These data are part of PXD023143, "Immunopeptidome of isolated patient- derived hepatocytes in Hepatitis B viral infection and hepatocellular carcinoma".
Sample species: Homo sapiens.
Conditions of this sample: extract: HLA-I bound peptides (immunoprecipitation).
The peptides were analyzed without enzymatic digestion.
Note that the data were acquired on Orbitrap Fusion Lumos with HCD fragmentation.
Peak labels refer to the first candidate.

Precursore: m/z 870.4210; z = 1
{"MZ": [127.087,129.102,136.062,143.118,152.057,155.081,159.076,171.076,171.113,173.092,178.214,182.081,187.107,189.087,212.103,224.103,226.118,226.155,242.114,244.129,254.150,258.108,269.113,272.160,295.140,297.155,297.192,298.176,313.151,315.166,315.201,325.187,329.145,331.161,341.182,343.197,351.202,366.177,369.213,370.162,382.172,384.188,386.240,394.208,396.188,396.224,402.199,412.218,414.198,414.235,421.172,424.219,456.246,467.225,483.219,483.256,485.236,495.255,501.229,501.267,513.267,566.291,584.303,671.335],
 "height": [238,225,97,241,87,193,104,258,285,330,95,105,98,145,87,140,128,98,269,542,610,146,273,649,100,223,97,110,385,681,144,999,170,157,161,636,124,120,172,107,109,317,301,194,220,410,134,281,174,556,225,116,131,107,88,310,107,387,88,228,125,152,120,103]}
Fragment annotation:
m/z 182.081: y1
m/z 269.113: y2
m/z 370.162: y3
m/z 171.113: b2
m/z 272.160: b3
m/z 343.197: b4
m/z 414.235: b5
m/z 501.267: b6
m/z 325.187: b4-H2O
m/z 396.224: b5-H2O
m/z 483.256: b6-H2O
m/z 584.303: b7-H2O
m/z 671.335: b8-H2O
m/z 143.118: a2
m/z 315.201: a4
m/z 386.240: a5
m/z 226.118: int(TAA-H2O)
m/z 244.129: int(TAA)
m/z 331.161: int(TAAS)
Leading candidate: AVTAASTSY
Confidence: 99%
Monoisotopic mass: 869.4131 Da | Precursor error: +0.8 ppm | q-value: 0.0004 | Neutral mass: 869.414 Da | Stretches of unproven order: A1-V2